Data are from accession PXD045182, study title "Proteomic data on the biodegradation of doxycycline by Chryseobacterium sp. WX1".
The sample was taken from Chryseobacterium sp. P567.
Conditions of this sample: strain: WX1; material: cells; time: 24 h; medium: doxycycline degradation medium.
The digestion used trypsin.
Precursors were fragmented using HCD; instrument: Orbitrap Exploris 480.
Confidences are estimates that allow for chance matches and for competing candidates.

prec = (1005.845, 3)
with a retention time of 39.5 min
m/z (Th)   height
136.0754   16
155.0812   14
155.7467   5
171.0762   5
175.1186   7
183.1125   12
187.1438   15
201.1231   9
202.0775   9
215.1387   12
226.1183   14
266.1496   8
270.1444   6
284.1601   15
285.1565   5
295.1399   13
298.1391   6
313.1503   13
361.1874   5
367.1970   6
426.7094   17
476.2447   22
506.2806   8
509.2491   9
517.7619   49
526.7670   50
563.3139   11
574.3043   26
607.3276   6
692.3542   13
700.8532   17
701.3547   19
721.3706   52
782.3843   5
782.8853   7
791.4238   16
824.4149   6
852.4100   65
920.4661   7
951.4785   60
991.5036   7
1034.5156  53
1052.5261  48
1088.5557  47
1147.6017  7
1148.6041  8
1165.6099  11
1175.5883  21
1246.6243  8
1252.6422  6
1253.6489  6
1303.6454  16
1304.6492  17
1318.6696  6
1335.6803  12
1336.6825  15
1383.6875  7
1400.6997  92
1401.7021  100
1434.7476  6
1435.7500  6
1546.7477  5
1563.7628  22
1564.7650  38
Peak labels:
ion	m/z
y1 +R	175.1186
y5	563.3139
y6 +E	692.3542
y7 +V	791.4238
y8 +E	920.4661
y9 +A	991.5036
y10 +P	1088.5557
y11 +S	1175.5883
y12 +A	1246.6243
y13 +G	1303.6454
y14 +P	1400.6997
y14++	700.8532
y15 +Y	1563.7628
y15++	782.3843
b2 +[+229.1629]-FE	506.2806
b3 +T	607.3276
b4 +N	721.3706
b5 +M	852.4100
b6 +V	951.4785
b7 +T	1052.5261
b8 +I	1165.6099
b9 +S	1252.6422
y15-NH3	1546.7477
b7-H2O	1034.5156
b8-H2O	1147.6017
b10-H2O	1335.6803
b11-H2O	1434.7476
a5	824.4149
int. PG	155.0812
int. VT-H2O	183.1125
int. TI-CO	187.1438
int. VT	201.1231
int. TI	215.1387
int. PGA	226.1183
int. PAE	298.1391
int. PGAS	313.1503
imm(Y)	136.0754
y14++ M+1	701.3547
y15++ M+1	782.8853
b8-H2O M+1	1148.6041
b9 M+1	1253.6489
y13 M+1	1304.6492
b10-H2O M+1	1336.6825
y14 M+1	1401.7021
b11-H2O M+1	1435.7500
y15 M+1	1564.7650
Putative peptide: [+229.1629]-FETNMVTISTVYPGASPAEVETSVTR
Est. probability: 99%
Not ruled out: none
Intensity explained: 79%
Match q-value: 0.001
Measured neutral mass: 3014.513 Da
Residues whose order the peaks leave open: F1-E2, T10-V11, T22-T25